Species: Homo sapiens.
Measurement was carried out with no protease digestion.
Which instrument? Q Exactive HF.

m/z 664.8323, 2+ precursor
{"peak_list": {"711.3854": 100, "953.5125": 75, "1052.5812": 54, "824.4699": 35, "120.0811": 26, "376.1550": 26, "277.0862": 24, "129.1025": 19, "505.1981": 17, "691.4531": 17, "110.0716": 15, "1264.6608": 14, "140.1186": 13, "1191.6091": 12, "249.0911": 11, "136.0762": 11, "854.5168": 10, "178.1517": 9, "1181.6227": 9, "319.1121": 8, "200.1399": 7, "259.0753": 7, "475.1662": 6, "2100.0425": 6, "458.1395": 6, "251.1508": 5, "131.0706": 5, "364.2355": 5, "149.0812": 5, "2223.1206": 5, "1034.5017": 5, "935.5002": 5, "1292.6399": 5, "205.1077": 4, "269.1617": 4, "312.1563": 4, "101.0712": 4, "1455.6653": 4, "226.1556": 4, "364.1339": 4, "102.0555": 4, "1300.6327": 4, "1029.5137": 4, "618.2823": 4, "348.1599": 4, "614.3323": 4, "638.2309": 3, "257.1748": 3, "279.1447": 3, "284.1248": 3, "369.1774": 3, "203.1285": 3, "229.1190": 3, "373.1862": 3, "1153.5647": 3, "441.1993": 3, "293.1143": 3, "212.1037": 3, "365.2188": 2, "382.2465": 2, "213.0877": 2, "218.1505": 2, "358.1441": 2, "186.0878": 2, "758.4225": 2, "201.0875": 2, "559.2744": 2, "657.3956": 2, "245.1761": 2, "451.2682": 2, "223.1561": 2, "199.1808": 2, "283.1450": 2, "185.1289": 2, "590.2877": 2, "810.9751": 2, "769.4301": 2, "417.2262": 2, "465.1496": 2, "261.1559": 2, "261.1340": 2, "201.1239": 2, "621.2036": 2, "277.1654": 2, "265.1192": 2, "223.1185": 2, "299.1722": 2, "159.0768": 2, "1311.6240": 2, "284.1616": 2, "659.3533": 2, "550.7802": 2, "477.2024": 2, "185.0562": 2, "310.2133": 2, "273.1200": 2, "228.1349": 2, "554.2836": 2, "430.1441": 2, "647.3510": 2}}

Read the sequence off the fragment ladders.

With a charge of 2+, the precursor at m/z 664.8323 amounts to 1327.650 Da as a neutral molecule.

Reading the y ions from the C-terminus, with water plus a proton (19.018) as the start:
y? 451.2682: +432.2504 = a gap, not read here
y? 614.3323: +163.0641 = Y
y? 711.3854: +97.0531 = P
y? 824.4699: +113.0845 = L/I
y? 953.5125: +129.0426 = E
y? 1052.5812: +99.0687 = V
y? 1181.6227: +129.0415 = E
MH+ minus the last y ion: 147.03 = M(+15.99)

Reading from the N-terminal end, the b series starts at a proton (1.007):
b2 277.0862: +276.0789 = a gap that may be E + M(+15.99) (this step gives no order)
b3 376.1550: +99.0688 = V
b4 505.1981: +129.0431 = E
b5 618.2823: +113.0842 = L/I
b? 1034.5017: +416.2194 = a gap, not read here
Mass difference, last b ion to MH+ minus H2O: 276.15 = a gap that may be L/I + Y (this step gives no order)

Given the precursor mass, the b ion at 1034.5017 and the y ion at 451.2682 break bonds that are 156.11 apart: R

From these steps alone: M[Oxidation]EVELPYR[276.15 Da]. I and L are not distinguished.

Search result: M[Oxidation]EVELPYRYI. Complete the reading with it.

276.15: YI, 276.147 by calculation
Calculated mass 1327.648 Da; observed 1327.650 Da.

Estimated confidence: 0.99
What each peak is: 451.2682 y3, 614.3323 y4, 711.3854 y5, 824.4699 y6, 953.5125 y7, 1052.5812 y8, 1181.6227 y9, 277.0862 b2, 376.1550 b3, 505.1981 b4, 618.2823 b5, 1034.5017 b8, 935.5002 y7-18, 213.0877 b2-64, 259.0753 b2-18, 312.1563 b3-64, 358.1441 b3-18, 441.1993 b4-64, 554.2836 b5-64, 249.0911 a2, 348.1599 a3, 477.2024 a4, 590.2877 a5, 201.1239 int(EV-28), 229.1190 int(EV), 417.2262 int(PYR), 102.0555 imm E, 136.0762 imm Y